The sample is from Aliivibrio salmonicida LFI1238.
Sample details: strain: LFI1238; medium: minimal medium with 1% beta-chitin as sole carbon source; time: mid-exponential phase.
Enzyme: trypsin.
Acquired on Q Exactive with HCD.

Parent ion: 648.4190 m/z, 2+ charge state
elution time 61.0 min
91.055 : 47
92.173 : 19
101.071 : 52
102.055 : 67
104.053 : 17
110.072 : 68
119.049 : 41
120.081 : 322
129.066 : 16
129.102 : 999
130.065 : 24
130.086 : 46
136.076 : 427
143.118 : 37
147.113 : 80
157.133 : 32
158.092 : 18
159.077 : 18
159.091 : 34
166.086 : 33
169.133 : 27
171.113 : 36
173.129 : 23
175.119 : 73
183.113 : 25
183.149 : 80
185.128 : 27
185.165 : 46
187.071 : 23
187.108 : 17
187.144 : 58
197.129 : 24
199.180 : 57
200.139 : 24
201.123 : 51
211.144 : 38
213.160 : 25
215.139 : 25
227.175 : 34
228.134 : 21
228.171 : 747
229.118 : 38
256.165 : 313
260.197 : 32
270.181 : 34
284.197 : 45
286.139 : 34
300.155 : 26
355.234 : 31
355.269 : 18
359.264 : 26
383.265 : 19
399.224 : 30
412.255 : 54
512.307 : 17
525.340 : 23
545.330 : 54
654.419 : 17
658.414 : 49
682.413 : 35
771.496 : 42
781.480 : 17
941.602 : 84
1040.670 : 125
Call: (+57.02)-VVVGLLLGEVIK
Certainty: likely, 70%
Other contenders: none of these (long shot, 30%)
Measured neutral mass: 1294.823 Da
Fragment ions: 102.055 = imm E, 129.102 = a1, 130.086 = y1-17, 143.118 = int. GL-28, 147.113 = y1, 159.077 = int. GE-28, 171.113 = int. GL, 185.165 = int. VI-28, 187.071 = int. GE, 199.180 = int. LL-28, 201.123 = int. EV-28, 213.160 = int. VI, 227.175 = int. LL, 228.171 = a2, 229.118 = int. EV, 256.165 = b2, 260.197 = y2, 270.181 = int. VGL, 284.197 = int. GLL, 286.139 = int. GEV, 300.155 = int. LGE, 355.234 = b3, 359.264 = y3, 383.265 = int. VGLL, 399.224 = int. LGEV, 412.255 = b4, 525.340 = b5, 545.330 = y5, 658.414 = y6, 771.496 = y7, 941.602 = y9, 1040.670 = y10